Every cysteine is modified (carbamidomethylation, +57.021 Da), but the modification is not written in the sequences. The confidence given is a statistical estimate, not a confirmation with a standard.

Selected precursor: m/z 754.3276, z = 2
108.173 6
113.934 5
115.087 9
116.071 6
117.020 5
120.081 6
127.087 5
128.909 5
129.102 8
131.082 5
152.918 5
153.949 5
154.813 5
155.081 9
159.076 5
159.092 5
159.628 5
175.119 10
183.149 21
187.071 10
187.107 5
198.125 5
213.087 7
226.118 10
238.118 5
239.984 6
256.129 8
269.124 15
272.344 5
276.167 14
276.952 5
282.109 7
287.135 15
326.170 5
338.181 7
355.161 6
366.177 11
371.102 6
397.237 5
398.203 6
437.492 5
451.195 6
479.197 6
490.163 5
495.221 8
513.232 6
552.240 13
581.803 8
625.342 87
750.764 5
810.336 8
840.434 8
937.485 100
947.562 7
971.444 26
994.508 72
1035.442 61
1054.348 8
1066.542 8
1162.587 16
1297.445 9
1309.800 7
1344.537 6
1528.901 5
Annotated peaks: y1-H2O (129.10), a2 (131.08), b2 (159.08), Imm-W (159.09), b3-H2O (269.12), b3 (287.14), y7 (810.34), y9-CH4SO (971.44), y9 (1035.44), b12-NH3 (1344.54)
Proposed peptide: ASQWPQESDM[+15.9949]GQK - 0.90
Elemental formula: C62H94N18O24S; Theoretical neutral mass: 1506.6409 Da; Precursor error: -0.2 ppm; Matched intensity: 20%; Cleavages seen: 4 of 12; Organism: Mus musculus; Measured neutral mass: 1506.641 Da; Residues whose order the peaks leave open: A1-S2, P5-Q6, E7-K13

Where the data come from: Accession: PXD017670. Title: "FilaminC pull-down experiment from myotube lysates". The study's record names Homo sapiens and Mus musculus. Sample details: strain: C2 myotubes; material: myotube lysate pull-down eluate (gel band). The protein sample was treated with trypsin for digestion. What were the spectra measured on? Q Exactive. The peak lists were processed by MaxQuant, which moves fragments of known charge to their 1+ m/z.